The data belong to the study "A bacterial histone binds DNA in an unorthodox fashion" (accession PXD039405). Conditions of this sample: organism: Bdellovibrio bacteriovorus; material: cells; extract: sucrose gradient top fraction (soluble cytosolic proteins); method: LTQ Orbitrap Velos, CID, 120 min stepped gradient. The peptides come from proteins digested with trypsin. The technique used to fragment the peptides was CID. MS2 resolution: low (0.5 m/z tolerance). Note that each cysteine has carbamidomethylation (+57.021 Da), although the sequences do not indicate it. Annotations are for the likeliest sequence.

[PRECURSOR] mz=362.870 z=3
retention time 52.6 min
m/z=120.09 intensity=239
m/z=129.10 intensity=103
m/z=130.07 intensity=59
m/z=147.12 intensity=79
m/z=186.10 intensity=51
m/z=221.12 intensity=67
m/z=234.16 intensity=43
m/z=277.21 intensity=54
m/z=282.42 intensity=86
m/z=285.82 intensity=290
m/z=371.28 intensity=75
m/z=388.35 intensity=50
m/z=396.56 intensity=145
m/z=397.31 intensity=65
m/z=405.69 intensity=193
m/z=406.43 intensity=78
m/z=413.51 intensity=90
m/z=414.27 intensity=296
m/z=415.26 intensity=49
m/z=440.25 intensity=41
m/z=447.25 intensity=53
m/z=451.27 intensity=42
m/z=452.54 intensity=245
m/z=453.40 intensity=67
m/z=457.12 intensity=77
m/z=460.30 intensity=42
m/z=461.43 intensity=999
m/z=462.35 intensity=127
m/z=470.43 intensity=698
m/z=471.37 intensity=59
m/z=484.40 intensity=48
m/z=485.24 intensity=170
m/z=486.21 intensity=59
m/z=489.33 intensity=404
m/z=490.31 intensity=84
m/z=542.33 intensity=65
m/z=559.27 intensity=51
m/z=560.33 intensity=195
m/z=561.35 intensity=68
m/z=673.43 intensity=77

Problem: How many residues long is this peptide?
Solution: The peptide has 9 residues.

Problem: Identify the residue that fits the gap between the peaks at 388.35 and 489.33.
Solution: The peaks are 100.98 apart, matching threonine (T) with residue mass 101.05.

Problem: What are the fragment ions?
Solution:
y1 147.12
y3 388.35
y4 489.33
y5 560.33
y6 673.43
y8^2 470.43
b2 277.21
y1-H2O 129.10
y3-NH3 371.28
y5-H2O 542.33
y8-H2O^2 461.43
b3 or b7^2 414.27
immonium F 120.09
y4+i 490.31
y5+i 561.35

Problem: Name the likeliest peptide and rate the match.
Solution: FEHLATQLK
Estimated confidence: very strong

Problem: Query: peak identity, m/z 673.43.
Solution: The peak at m/z 673.43 belongs to y6, i.e. the last 6 residues (LATQLK), charge 1+.